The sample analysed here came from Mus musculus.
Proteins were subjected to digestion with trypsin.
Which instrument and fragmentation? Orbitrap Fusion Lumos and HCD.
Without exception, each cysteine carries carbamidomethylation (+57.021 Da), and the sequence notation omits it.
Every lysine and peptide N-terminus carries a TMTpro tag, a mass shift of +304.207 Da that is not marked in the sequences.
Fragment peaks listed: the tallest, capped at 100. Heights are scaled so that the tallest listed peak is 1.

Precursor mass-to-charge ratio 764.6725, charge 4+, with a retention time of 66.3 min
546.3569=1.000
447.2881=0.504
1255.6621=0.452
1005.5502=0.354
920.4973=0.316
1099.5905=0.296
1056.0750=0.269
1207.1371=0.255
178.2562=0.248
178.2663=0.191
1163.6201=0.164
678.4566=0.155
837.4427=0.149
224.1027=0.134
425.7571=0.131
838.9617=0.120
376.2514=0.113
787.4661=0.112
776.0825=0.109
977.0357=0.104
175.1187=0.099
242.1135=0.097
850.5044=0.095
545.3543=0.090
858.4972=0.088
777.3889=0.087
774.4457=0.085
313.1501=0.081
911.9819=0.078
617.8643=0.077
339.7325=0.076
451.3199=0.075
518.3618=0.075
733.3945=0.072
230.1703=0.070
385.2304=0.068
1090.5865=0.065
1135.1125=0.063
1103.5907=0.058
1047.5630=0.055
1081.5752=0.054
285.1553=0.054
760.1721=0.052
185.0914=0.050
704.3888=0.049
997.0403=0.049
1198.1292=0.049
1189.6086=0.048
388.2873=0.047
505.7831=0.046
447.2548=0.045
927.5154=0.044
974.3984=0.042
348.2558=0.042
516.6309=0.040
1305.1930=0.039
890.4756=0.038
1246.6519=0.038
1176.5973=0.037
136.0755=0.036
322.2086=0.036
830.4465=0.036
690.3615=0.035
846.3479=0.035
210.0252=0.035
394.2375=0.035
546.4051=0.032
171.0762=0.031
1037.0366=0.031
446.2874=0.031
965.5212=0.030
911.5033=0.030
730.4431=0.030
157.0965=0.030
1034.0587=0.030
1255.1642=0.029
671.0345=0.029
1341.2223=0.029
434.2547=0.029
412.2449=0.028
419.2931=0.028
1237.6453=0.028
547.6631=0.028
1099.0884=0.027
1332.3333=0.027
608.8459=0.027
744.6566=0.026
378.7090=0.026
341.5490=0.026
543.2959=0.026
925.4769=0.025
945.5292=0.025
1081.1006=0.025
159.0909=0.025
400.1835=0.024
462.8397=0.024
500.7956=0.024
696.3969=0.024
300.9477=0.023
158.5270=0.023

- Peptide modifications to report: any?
  No reportable modification.

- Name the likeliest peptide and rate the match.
  AAVPSGASTGIYEALELRDGDKAR
Confidence: high

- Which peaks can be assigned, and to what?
  136.0755 -> immonium Y, 157.0965 -> internal-PS-CO, 175.1187 -> y1, 185.0914 -> internal-PS, 224.1027 -> internal-PSG-H2O, 242.1135 -> internal-PSG, 313.1501 -> internal-PSGA, 339.7325 -> y3++, 348.2558 -> a1, 376.2514 -> b1, 400.1835 -> internal-PSGAS, 412.2449 -> y8+++, 419.2931 -> a2, 425.7571 -> y5++, 447.2881 -> b2, 516.6309 -> y11+++, 518.3618 -> a3, 546.3569 -> b3, 617.8643 -> y8++, 678.4566 -> y3, 704.3888 -> y16+++, 730.4431 -> b5, 733.3945 -> y17+++, 760.1721 -> parent-H2O++++, 774.4457 -> y11++, 776.0825 -> y19+++, 787.4661 -> b6, 830.4465 -> y12-NH3++, 837.4427 -> y21+++, 838.9617 -> y12++, 850.5044 -> y5, 858.4972 -> b7, 911.9819 -> y13-NH3++, 920.4973 -> y13++, 927.5154 -> b8-H2O, 945.5292 -> b8, 977.0357 -> y14++, 997.0403 -> y15-NH3++, 1005.5502 -> y15++, 1047.5630 -> y16-NH3++, 1056.0750 -> y16++, 1090.5865 -> y17-H2O++, 1099.5905 -> y17++, 1103.5907 -> b10, 1135.1125 -> y18++, 1163.6201 -> y19++, 1189.6086 -> b21++, 1198.1292 -> y20-H2O++, 1207.1371 -> y20++, 1246.6519 -> y21-H2O++, 1255.6621 -> y21++, 1305.1930 -> y22++

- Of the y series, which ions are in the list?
  y1, y3, y5, y8, y11, y12, y13, y14, y15, y16, y17, y18, y19, y20, y21 and y22.

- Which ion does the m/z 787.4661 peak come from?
  Identity of m/z 787.4661: b6 - the first 6 residues (AAVPSG), charge 1+.

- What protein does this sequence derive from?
  Beta-enolase (Eno3, P21550), residues 33 to 56.